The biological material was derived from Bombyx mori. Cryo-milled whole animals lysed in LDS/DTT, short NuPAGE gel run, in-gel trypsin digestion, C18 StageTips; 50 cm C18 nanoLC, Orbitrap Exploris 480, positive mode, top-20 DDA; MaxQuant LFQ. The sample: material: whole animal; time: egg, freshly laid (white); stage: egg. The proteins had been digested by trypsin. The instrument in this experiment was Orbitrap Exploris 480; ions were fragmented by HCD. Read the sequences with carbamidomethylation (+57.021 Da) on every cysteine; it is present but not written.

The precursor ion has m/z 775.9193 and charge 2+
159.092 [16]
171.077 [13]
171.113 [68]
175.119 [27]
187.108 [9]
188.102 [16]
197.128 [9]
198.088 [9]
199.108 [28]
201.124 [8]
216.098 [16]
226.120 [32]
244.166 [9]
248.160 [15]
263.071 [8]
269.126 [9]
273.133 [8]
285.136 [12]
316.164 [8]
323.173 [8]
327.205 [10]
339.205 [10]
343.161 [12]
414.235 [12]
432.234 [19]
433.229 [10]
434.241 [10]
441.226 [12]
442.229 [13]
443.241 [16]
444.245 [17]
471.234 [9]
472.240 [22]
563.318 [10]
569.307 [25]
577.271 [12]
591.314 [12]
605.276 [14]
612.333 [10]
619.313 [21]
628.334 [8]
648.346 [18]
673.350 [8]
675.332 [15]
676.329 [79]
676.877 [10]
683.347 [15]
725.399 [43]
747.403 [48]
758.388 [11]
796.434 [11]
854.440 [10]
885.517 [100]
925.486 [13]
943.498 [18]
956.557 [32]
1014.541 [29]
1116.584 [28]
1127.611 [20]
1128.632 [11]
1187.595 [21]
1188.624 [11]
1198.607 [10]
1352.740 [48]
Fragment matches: 569.307 (y5) | 683.347 (y6 +N) | 796.434 (y7 +L) | 943.498 (y8 +F) | 1014.541 (y9 +A) | 1127.611 (y10 +L) | 1352.740 (y12 +PQ) | 676.877 (y12++) | 725.399 (y13++ +P) | 199.108 (b2 +TP) | 925.486 (y8-H2O) | 591.314 (b6-NH3) | 171.113 (a2) | 323.173 (PPQ internal) | 339.205 (PQL internal)
Peptide: TPPQLAFLNPTHSK, probability 99%
Elemental formula: C71H111N19O20
Calculated monoisotopic mass: 1549.8253 Da
Cleavages seen: 8 of 13
Protein match: UDP-galactose 4-epimerase (692916, Q2F5U7)
Position in protein: 45-58
Observed mass: 1549.824 Da
Order taken from the database: P3-Q4, P10-K14